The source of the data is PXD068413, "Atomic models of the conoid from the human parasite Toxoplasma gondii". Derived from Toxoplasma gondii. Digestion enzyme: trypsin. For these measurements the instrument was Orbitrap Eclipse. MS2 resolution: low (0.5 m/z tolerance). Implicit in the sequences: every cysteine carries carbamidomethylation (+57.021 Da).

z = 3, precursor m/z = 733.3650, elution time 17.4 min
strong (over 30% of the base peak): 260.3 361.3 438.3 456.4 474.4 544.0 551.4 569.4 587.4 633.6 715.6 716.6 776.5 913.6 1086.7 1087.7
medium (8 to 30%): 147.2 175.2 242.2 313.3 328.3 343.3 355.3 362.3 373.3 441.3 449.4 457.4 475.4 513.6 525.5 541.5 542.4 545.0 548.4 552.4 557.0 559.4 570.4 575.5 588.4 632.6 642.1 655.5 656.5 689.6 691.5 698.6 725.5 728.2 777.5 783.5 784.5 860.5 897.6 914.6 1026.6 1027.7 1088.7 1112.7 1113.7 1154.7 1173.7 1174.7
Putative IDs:
1) RQQELQNQSPEEVEEAKR	99%
Mods: none
Chemical formula: C89H148N30O35
Backbone bonds with an ion: 9 of 17
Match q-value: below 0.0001
Source protein: Microneme protein MIC10 (MIC10, A0A125YLT9)
Protein positions: 73-90
Taxon: Toxoplasma gondii
Measured neutral mass: 2197.073 Da
Order not shown by the fragments: R1-E4, P10-E11, E12-V13, E14-K17
Interpreted peaks:
175.2 y1
328.3 b5 2+
449.4 b7 2+
513.6 b8 2+
542.4 b4
544.0 y9 2+
557.0 b9 2+
587.4 y10 2+
632.6 y5
655.5 b5
656.5 b5 13C
725.5 b12-H2O 2+
783.5 b6
784.5 b6 13C
860.5 y7
897.6 b7
1086.7 y9
1087.7 y9 13C
1112.7 b9
1113.7 b9 13C
1173.7 y10
1174.7 y10 13C